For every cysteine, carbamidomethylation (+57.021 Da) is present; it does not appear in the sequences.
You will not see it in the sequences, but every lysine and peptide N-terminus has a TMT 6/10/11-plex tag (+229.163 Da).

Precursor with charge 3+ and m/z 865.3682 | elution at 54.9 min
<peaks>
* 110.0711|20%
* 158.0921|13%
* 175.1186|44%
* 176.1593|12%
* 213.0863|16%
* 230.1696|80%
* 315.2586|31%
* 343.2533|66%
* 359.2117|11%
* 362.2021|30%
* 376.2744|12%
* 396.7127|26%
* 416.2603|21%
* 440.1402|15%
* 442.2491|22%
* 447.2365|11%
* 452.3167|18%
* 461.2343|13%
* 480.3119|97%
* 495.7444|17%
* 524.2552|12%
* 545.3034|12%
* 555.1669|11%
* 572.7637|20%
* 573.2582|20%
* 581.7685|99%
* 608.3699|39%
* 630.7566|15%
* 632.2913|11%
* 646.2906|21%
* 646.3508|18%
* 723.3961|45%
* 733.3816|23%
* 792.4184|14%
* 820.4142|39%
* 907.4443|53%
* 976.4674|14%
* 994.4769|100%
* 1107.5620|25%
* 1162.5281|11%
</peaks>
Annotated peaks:
y(1): 175.1186
y(3): 416.2603
y(4): 545.3034
y(5): 646.3508
y(6): 733.3816
y(7): 820.4142
y(8): 907.4443
y(9): 994.4769
y(10): 1107.5620
b(1): 343.2533
b(2): 480.3119
b(3): 608.3699
b(4): 723.3961
b(4)++: 362.2021
y(1)-NH3: 158.0921
y(9)-H2O: 976.4674
b(5)-H3PO4: 792.4184
b(5)-H3PO4++: 396.7127
b(6)-H3PO4++: 461.2343
b(9)-H3PO4++: 630.7566
a(1): 315.2586
a(2): 452.3167
Imm-H: 110.0711
intact tag: 230.1696
Suggested sequence: IHQDS[Phospho]ES[Phospho]GDELSSSSTEQIR
Conf.: 99%
Not ruled out: none found
Intensity explained: 73%; Organism: Homo sapiens; Stretches of unproven order: S5-E10, Q18-I19

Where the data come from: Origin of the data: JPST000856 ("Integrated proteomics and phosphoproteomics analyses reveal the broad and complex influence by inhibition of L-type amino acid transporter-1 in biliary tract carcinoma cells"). The sample material stems from Homo sapiens. Experimental condition: strain: KKU-100; material: biliary tract cancer cells; extract: IMAC phosphopeptide enrichment. Proteolytic enzyme: trypsin. The mass spectrometer was Q Exactive.